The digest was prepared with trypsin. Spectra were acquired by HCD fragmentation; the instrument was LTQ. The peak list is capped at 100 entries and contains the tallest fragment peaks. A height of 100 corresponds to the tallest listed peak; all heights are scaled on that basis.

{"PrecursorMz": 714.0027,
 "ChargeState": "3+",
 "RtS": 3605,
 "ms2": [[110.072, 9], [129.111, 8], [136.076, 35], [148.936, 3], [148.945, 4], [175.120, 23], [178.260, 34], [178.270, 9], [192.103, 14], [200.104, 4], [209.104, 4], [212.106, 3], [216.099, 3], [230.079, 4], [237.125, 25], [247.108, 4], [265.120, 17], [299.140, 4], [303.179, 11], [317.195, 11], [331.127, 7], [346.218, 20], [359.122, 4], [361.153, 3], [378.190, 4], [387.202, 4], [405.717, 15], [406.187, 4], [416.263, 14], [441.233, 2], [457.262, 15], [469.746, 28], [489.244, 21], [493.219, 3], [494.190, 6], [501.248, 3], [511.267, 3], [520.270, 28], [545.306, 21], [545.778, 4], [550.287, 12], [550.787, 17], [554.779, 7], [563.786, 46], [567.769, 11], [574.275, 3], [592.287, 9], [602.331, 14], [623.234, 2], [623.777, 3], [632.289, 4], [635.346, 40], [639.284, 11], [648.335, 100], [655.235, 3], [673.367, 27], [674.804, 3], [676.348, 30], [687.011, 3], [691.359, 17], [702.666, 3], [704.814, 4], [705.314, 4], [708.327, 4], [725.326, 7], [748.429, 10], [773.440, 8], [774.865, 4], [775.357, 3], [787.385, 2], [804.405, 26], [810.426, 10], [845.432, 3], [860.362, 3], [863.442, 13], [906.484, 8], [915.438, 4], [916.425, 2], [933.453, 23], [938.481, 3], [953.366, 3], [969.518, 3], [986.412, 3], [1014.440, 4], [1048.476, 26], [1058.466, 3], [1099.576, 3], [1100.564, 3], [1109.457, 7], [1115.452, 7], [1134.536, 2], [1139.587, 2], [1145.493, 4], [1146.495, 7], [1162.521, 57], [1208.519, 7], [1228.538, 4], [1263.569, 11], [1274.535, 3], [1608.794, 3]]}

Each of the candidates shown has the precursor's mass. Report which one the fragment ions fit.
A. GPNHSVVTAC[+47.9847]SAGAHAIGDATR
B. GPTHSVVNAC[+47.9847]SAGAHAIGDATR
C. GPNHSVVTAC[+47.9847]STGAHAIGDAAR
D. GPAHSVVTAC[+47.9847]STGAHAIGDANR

GPNHSVVTAC[+47.9847]STGAHAIGDAAR, listed as C.

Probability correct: 0.90
Fragment matches: 175.120 (y1), 317.195 (y3), 489.244 (y5), 602.331 (y6), 673.367 (y7), 810.426 (y8), 405.717 (y8^2+), 441.233 (y9^2+), 938.481 (y10), 469.746 (y10^2+), 520.270 (y11^2+), 563.786 (y12^2+), 639.284 (y13^2+), 674.804 (y14^2+), 725.326 (y15^2+), 774.865 (y16^2+), 406.187 (b4), 493.219 (b5), 592.287 (b6), 691.359 (b7), 863.442 (b9), 1014.440 (b10), 511.267 (y11-18^2+), 554.779 (y12-18^2+), 574.275 (b6-18), 845.432 (b9-18), 378.190 (a4), 708.327 (parent-17^3+), 110.072 (imm H)